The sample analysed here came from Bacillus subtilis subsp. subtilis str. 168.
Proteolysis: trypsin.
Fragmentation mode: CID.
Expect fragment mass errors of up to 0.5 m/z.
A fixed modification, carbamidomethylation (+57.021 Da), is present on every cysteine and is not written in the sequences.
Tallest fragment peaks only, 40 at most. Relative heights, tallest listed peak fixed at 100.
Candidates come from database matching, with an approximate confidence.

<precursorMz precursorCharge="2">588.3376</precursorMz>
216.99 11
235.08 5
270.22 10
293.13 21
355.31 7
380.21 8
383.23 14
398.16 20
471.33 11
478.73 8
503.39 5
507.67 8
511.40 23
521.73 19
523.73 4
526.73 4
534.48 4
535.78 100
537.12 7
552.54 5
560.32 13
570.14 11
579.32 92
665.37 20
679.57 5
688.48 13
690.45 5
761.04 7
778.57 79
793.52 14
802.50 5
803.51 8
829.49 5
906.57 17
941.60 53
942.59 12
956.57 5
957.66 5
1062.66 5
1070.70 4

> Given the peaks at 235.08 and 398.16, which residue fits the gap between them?
gap=163.08; residue=tyrosine (Y); residue mass=163.06

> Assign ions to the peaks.
235.08 y2
270.22 b3
355.31 a4
380.21 y3-H2O
383.23 b4
398.16 y3
471.33 b9²⁺
503.39 y9²⁺
511.40 b5
535.78 b10²⁺
579.32 parent-H2O²⁺
665.37 y6
679.57 b7
778.57 b8
793.52 y7
906.57 y8
941.60 b9
942.59 b9 iso1
1062.66 y10
1070.70 b10

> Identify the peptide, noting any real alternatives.
* IGVLKPAVYES (0.99)

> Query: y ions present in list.
y2, y3, y6, y7, y8, y9 and y10.

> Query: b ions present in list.
b3, b4, b5, b7, b8, b9 and b10.

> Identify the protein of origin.
Hypoxanthine-guanine phosphoribosyltransferase (hprT, P37472), residues 170 to 180.